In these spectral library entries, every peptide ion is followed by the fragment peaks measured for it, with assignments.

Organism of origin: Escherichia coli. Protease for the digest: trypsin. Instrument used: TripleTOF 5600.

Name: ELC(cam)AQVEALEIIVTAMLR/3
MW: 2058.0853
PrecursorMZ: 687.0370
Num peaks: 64
86.095 23 imm L/I
175.118 9 y1
197.130 5
199.181 5
215.136 8 a2
228.130 4
243.131 11 b2
254.149 4 int. VTA-H2O
271.175 7 y2-NH3
272.163 5 int. VTA
300.156 6 int. VEA
314.168 8
357.170 4
360.133 9 int. C(cam)AQ
365.180 7
385.155 18 b3-H2O
403.163 5 b3
410.202 6
419.243 15 y3
443.214 6 int. EALE
456.187 13 b4-H2O
459.199 4 int. C(cam)AQV
473.243 4
474.201 5 b4
490.280 34 y4
524.276 4
526.255 5
547.291 5
584.249 21 b5-H2O
588.241 6
591.327 71 y5
592.321 8
602.262 12 b5
670.359 7
683.318 13 b6-H2O
690.397 100 y6
691.391 10
691.417 9
701.336 14 b6
756.378 5
786.401 8
803.445 6
803.483 85 y7
803.519 6
812.365 9 b7-H2O
830.355 9
830.369 6 b7
830.386 8
883.398 16 b8-H2O
901.408 36 b8
901.423 7
916.569 46 y8
996.463 8
1014.501 16 b9
1045.607 23 y9
1045.651 7
1125.531 7 b10-H2O
1143.536 28 b10
1143.543 7
1143.576 5
1144.561 6
1158.699 5 y10
1256.616 9
1256.622 10 b11
Confidence: firm, 99%

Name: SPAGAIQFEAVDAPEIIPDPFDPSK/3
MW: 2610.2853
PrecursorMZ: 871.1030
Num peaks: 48
86.096 16 imm L/I
120.080 16 imm F
136.069 17
217.131 12
226.118 16 int. PAG
227.097 28
244.102 17
256.135 13 b3
286.142 17 int. AVD
312.192 20
331.201 32 y3
340.182 16
342.171 17
348.146 18
382.160 16
384.191 20 b5
413.155 13
468.212 12
497.275 16 b6
572.231 21
573.246 16
625.324 12 b7
690.347 60 y6
772.382 17
885.451 16
902.401 24
902.433 100 y8
942.467 13
963.461 17
972.497 38 b10
972.511 13
994.477 13
1015.510 17 y9
1071.549 21 b11
1128.573 13 y10
1141.541 15
1161.582 12
1185.582 12
1186.563 16 b12
1257.625 36 b13
1258.648 12
1305.649 8
1310.519 8
1317.679 8
1354.714 20 y12
1451.735 8
1484.711 12
1728.880 17
Confidence: firm, 99%

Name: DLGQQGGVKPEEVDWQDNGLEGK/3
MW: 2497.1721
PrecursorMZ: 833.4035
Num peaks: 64
129.100 48
159.090 31 imm W
186.087 31 int. GQ
201.122 98 a2
204.132 44 y2
229.119 82 b2
286.140 27 b3
303.166 22
314.146 20 int. GQQ
315.161 36 y3-H2O
333.175 33 y3
356.146 22 int. PEE
398.134 22
414.188 22
414.207 24
446.263 18 y4
453.201 20
455.213 26 int. PEEV
484.240 22 int. KPEE
503.273 27 y5
503.292 24
527.273 21
542.270 39
552.255 25
570.242 37 int. PEEVD
617.327 52 y6
698.341 42
715.330 20 y7-NH3
732.363 100 y7
732.395 20
738.339 28 b8-NH3
739.375 18
755.373 33 b8
800.735 30
842.403 24 y8-H2O
843.361 20
843.401 66
860.428 68 y8
861.411 26
872.407 23 y15²⁺
884.416 20
911.440 37
978.966 42 y18²⁺
978.990 40
979.450 21
1022.484 27
1034.487 22 y19-NH3²⁺
1043.004 28 y19²⁺
1046.459 46
1046.492 39 y9
1046.520 48
1127.546 18
1135.544 39 y21²⁺
1144.517 20
1161.514 44 y10
1161.542 31
1161.574 37
1224.604 48
1260.638 24
1389.639 20 y12
1452.678 24 b14
1452.719 28
2049.976 20
2067.025 72
Confidence: firm, 99%